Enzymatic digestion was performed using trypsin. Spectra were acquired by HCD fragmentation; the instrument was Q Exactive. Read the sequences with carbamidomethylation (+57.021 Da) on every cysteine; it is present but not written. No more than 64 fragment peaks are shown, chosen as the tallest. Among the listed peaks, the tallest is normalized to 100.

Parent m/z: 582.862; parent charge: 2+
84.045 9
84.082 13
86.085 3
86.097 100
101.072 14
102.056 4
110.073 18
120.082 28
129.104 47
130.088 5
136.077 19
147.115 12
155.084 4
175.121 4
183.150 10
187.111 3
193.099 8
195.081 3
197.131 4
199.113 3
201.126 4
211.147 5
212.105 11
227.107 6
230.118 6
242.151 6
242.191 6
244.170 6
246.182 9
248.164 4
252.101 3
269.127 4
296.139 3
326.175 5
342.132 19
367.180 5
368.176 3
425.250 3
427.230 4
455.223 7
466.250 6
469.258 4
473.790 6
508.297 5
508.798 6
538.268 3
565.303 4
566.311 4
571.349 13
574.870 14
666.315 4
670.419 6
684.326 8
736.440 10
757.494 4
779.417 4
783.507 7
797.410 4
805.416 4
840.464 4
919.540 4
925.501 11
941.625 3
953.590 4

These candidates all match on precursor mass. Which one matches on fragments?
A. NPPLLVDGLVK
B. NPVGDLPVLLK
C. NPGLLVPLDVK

(C)
Matched b and y ions: 5 for A, 3 for B and 8 for C.

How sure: firm, 99%
Peak assignments: {"84.082": "K-NH3 immonium", "86.097": "L/I immonium", "129.104": "y1-H2O", "130.088": "y1-NH3", "147.115": "y1", "195.081": "b2-NH3", "212.105": "b2", "246.182": "y2", "252.101": "b3-NH3", "269.127": "b3", "326.175": "int(PLD)", "571.349": "y5", "670.419": "y6", "783.507": "y7", "919.540": "b9"}